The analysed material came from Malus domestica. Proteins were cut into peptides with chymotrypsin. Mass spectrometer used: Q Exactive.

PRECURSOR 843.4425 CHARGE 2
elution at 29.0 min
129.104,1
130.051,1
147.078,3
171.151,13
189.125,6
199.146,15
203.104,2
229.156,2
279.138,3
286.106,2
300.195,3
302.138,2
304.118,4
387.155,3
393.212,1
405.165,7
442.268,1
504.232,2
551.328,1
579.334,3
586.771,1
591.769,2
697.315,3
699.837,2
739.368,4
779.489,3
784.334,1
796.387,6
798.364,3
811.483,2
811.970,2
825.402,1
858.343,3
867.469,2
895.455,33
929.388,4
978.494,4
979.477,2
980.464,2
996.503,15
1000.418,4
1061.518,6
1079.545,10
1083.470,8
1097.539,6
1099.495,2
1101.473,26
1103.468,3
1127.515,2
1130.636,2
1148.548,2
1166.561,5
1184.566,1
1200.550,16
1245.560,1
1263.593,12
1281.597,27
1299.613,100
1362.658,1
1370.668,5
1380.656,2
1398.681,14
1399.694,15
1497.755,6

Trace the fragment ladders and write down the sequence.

The neutral mass of the precursor (m/z 843.4425, 2+) is 1684.870 Da.

Series: b; read from: N-terminus; start: a proton (1.007):
b2 199.146: +198.139 = maybe V + V
b3 300.195: +101.049 = T
b5 442.268: +142.073 = maybe A + A
b6 579.334: +137.066 = H
b7 739.368: +160.034 = C(+57.02)
b8 796.387: +57.019 = G
b9 895.455: +99.068 = V
b10 996.503: +101.048 = T
b11 1097.539: +101.036 = T
b12 1184.566: +87.027 = S
b13 1299.613: +115.047 = D
b14 1398.681: +99.068 = V
b15 1497.755: +99.074 = V
Step from the final b ion to the whole peptide (MH+ - H2O): 170.11 = a gap (could be A + V, or G + L/I, in either order)

What the steps support is [gap 198.139]T[gap 142.073]HC(+57.02)GVTTSDVV[gap 170.11]; they leave the rest open.

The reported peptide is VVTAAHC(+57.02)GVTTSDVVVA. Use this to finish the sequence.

198.139 Da is VV, whose residues add up to 198.137.
142.073 Da is AA, whose residues add up to 142.074.
170.11 Da is VA, whose residues add up to 170.106.
Its calculated mass is 1684.845 Da, and the precursor gives 1684.870.

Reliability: 0.99
Peak labels: 171.151 (a2); 189.125 (y2); 199.146 (b2); 203.104 (int(TT)); 286.106 (int(TSD-H2O)); 300.195 (b3); 302.138 (int(SDV)); 304.118 (int(TSD)); 405.165 (int(TTSD)); 442.268 (b5); 579.334 (b6); 699.837 (b14^2); 739.368 (b7); 796.387 (b8); 895.455 (b9); 978.494 (b10-H2O); 996.503 (b10); 1079.545 (b11-H2O); 1097.539 (b11); 1166.561 (b12-H2O); 1184.566 (b12); 1281.597 (b13-H2O); 1299.613 (b13); 1380.656 (b14-H2O); 1398.681 (b14); 1399.694 (b14 M+1); 1497.755 (b15)